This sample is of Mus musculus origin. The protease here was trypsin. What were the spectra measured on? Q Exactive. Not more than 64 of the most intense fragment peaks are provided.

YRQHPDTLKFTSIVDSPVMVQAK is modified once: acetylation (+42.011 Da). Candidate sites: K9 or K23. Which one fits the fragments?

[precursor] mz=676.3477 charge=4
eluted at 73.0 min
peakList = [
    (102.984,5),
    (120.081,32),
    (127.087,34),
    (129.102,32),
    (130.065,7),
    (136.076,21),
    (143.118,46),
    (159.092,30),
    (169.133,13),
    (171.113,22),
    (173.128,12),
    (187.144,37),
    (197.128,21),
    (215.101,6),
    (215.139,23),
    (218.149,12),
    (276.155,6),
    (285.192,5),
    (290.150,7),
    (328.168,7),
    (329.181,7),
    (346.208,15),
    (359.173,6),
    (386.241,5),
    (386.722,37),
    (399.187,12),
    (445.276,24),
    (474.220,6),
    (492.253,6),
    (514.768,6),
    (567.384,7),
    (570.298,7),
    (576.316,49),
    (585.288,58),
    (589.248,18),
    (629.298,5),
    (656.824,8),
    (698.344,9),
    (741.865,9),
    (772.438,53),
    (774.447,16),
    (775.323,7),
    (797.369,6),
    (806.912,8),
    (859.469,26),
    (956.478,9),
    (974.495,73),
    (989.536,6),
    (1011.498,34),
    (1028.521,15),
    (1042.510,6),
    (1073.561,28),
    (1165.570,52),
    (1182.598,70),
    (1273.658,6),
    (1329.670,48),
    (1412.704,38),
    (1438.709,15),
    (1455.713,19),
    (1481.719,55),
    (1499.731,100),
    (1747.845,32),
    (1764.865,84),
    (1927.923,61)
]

K9 fits y5 at 576.316, y7 at 772.438 and y9 at 974.495; the alternative, K23, fails to. Result: site K9, YRQHPDTLK(+42.01)FTSIVDSPVMVQAK.

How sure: 90%
What each peak is:
120.08: imm F
129.10: y1-H2O
136.08: imm Y
143.12: imm K(ac)
169.13: PV-CO internal
187.14: TL-CO internal
197.13: PV internal
215.10: VD internal
215.14: TL internal
218.15: y2
328.17: PVM internal
329.18: y3-NH3
346.21: y3
359.17: MVQ internal
386.72: y7 2+
399.19: b6 2+
445.28: y4
576.32: y5
585.29: b4
772.44: y7
797.37: b6
806.91: b13-NH3 2+
859.47: y8
956.48: y9-H2O
974.50: y9
1011.50: b8
1073.56: y10
1412.70: b11-NH3
1499.73: b12-NH3